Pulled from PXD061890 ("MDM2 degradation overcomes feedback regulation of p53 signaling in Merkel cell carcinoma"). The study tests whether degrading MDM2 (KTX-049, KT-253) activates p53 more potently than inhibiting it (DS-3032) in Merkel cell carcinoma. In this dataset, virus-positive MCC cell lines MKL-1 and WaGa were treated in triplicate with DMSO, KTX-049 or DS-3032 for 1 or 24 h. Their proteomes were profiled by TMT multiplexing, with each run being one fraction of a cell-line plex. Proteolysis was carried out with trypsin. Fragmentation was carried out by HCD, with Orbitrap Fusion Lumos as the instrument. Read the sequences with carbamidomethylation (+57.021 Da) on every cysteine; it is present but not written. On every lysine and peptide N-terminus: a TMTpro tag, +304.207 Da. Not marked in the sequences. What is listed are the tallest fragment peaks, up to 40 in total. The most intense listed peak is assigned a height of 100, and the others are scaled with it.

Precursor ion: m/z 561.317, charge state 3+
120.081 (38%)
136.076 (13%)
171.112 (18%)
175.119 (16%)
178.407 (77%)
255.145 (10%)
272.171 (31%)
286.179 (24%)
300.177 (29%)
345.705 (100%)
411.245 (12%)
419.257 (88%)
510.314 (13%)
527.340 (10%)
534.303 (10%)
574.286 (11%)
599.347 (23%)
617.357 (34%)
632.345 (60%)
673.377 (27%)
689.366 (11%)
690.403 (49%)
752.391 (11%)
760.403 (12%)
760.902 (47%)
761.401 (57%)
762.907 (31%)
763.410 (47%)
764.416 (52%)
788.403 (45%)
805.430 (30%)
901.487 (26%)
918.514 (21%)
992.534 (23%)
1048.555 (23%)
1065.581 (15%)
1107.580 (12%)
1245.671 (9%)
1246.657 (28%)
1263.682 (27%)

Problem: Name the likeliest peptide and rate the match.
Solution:
1. NPTFLDYVRPR (confidence 99%)

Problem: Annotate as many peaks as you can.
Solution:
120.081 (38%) imm F
136.076 (13%) imm Y
171.112 (18%) unassigned
175.119 (16%) y1
178.407 (77%) unassigned
255.145 (10%) y2-NH3
272.171 (31%) y2
286.179 (24%) unassigned
300.177 (29%) unassigned
345.705 (100%) y5²⁺
411.245 (12%) y3-NH3
419.257 (88%) b1
510.314 (13%) y4-NH3
527.340 (10%) y4
534.303 (10%) unassigned
574.286 (11%) internal-PTFLD
599.347 (23%) b3-H2O
617.357 (34%) b3
632.345 (60%) y10²⁺
673.377 (27%) y5-NH3
689.366 (11%) unassigned
690.403 (49%) y5
752.391 (11%) unassigned
760.403 (12%) unassigned
760.902 (47%) unassigned
761.401 (57%) unassigned
762.907 (31%) unassigned
763.410 (47%) unassigned
764.416 (52%) unassigned
788.403 (45%) y6-NH3
805.430 (30%) y6
901.487 (26%) y7-NH3
918.514 (21%) y7
992.534 (23%) b6
1048.555 (23%) y8-NH3
1065.581 (15%) y8
1107.580 (12%) unassigned
1245.671 (9%) y10-H2O
1246.657 (28%) y10-NH3
1263.682 (27%) y10

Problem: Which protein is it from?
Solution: Sterol O-acyltransferase 1 (SOAT1, P35610), residues 532 to 542.

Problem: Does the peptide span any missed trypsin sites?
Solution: Missed sites: 0.